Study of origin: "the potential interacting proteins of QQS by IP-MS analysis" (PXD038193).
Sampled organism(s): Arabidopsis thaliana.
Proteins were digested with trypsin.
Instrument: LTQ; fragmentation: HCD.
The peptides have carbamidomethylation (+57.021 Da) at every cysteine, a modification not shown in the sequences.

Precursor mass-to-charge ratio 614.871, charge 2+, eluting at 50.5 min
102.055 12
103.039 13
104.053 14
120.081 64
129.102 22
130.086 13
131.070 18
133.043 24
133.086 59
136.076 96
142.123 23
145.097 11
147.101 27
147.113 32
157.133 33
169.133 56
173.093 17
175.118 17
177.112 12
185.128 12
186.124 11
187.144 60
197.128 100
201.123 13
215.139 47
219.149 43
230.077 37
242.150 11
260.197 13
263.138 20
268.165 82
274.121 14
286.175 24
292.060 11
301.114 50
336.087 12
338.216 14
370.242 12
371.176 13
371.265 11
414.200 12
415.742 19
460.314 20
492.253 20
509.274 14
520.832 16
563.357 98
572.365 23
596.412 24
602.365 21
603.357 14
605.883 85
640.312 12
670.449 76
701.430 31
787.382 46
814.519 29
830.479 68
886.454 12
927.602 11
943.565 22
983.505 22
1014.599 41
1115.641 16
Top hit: ITAICPISLLK, 99%
Molecular formula: C56H101N13O15S
Calculated monoisotopic mass: 1227.7261 Da
Matched intensity: 36%
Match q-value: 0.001
Order taken from the database: P6-I7, S8-L9
Identified fragments:
  197.128 b2-H2O
  268.165 b3-H2O
  670.449 y6
  830.479 y7
  187.144 a2
  215.139 b2
  1014.599 y9
  147.113 y1
  133.043 Imm-C(cam)
  286.175 b3
  943.565 y8
  129.102 y1-H2O
  460.314 y4
  415.742 y7++
  1115.641 y10
  130.086 y1-NH3
  371.176 ICP internal
  260.197 y2